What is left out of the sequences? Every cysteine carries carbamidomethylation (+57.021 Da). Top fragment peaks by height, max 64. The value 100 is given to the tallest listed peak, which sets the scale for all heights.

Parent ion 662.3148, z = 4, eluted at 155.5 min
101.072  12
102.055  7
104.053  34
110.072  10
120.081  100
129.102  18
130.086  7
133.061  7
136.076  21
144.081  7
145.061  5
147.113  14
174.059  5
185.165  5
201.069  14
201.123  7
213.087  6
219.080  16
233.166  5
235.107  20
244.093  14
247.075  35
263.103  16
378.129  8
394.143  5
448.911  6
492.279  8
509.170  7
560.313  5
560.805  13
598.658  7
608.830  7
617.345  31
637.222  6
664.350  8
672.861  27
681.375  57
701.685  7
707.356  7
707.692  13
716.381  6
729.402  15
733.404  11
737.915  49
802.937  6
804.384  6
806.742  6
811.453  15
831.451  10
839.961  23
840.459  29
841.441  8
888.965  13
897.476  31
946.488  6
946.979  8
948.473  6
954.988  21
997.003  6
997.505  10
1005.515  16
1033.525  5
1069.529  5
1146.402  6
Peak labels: {"101.072": "Q immonium", "102.055": "E immonium", "104.053": "M immonium", "110.072": "H immonium", "120.081": "F immonium", "133.061": "y1", "219.080": "a2", "235.107": "int. DF-CO", "244.093": "y2-H2O", "247.075": "b2", "263.103": "int. DF", "378.129": "int. DFD", "394.143": "b3", "492.279": "y12^3", "509.170": "b4", "560.313": "y14^3", "560.805": "y9^2", "598.658": "y15^3", "608.830": "y10-NH3^2", "617.345": "y10^2", "637.222": "b5", "672.861": "y11-NH3^2", "681.375": "y11^2", "729.402": "y12-NH3^2", "737.915": "y12^2", "802.937": "y13-NH3^2", "811.453": "y13^2", "831.451": "y14-NH3^2", "839.961": "y14^2", "840.459": "y14^2 13C", "888.965": "y15-NH3^2", "897.476": "y15^2", "954.988": "y16^2", "997.003": "y17-NH3^2", "997.505": "y17-NH3^2 13C", "1005.515": "y17^2"}
Possible identities:
- MDFDQTDN(+0.98)GFLQLNHVRVPREN, 99%
Chemical formula: C113H172N34O38S; Precursor mass error: +0.3 ppm; Matched intensity: 75%; Cleavages seen: 13 of 21; Protein: Peroxisomal acyl-coenzyme A oxidase 2 (ACOX2, Q99424); Protein's organism: Homo sapiens; Precursor neutral mass: 2645.230 Da; Residues the ladder does not order: M1-D2, N14-E21

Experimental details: The sample was prepared from Homo sapiens. Recorded for this sample: method: Q Exactive, LC-MS/MS. Peptide fragmentation: HCD.